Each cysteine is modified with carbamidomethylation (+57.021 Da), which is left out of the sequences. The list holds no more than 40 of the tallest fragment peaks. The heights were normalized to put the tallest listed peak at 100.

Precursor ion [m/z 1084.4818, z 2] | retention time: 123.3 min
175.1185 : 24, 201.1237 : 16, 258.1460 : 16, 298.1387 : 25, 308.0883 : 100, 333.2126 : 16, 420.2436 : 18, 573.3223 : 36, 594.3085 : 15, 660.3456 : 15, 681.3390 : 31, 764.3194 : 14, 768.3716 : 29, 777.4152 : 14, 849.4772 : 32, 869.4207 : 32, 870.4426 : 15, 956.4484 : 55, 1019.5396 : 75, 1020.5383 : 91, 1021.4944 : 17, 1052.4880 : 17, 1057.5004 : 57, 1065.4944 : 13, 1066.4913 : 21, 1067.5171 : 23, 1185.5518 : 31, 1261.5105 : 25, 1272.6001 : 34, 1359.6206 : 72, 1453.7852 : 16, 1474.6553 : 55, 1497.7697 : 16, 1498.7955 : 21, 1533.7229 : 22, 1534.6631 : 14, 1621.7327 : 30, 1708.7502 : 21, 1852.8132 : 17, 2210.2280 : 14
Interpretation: DSIGSSFDSSQTSTSSSSSSVK
Assignment confidence: firm
Elemental formula: C85H138N24O42 | Error: +4.2 ppm | Intensity explained: 47% | Bond coverage: 15 of 21 | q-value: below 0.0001 | Protein match: mRNA cap guanine-N(7) methyltransferase (rnmt, Q1MTD3) | Residues: 23-44 | Protein's organism: Danio rerio | Precursor neutral mass: 2166.949 Da
Peak annotations:
201.1237 internal SI
258.1460 internal SIG
298.1387 b3-H2O
333.2126 y3
420.2436 y4
594.3085 y6
681.3390 y7
768.3716 y8
869.4207 y9
956.4484 y10
1057.5004 y11
1185.5518 y12
1272.6001 y13
1359.6206 y14
1474.6553 y15
1621.7327 y16
1708.7502 y17
1852.8132 y19

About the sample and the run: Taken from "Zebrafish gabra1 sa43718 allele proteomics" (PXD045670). Derived from Danio rerio. Proteomics of whole brain homogenates from zebrafish larvae carrying the gabra1 sa43718 nonsense allele compared with wildtype siblings. Pools of nine brains per genotype with two biological replicates were analysed to find proteins with abnormal expression after loss of gabra1 function. Sample details: material: whole brain homogenate. The proteins underwent trypsin digestion. The instrument in this experiment was Q Exactive.